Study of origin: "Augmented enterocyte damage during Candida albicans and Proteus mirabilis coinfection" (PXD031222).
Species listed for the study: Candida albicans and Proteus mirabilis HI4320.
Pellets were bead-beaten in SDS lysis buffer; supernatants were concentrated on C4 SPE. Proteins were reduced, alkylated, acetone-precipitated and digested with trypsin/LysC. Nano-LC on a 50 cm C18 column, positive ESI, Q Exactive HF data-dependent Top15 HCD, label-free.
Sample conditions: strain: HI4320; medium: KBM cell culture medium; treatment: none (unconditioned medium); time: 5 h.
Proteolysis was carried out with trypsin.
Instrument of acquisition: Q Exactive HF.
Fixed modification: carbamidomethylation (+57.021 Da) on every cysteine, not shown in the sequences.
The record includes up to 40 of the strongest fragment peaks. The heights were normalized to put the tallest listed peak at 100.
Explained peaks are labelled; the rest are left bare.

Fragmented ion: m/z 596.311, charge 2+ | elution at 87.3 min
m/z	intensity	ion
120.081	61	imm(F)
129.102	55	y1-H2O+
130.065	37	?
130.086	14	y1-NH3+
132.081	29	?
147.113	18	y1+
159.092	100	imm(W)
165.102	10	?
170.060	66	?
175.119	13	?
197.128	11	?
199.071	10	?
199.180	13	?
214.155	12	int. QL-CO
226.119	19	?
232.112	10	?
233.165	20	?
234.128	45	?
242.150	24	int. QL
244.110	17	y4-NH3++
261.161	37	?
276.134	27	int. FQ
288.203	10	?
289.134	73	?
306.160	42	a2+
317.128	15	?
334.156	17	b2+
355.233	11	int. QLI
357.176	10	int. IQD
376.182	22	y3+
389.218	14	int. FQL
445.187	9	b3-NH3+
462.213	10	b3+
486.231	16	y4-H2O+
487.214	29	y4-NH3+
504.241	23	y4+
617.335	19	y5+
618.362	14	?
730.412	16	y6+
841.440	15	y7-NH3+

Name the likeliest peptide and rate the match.
1) WFQLIQDNK (confidence 0.99)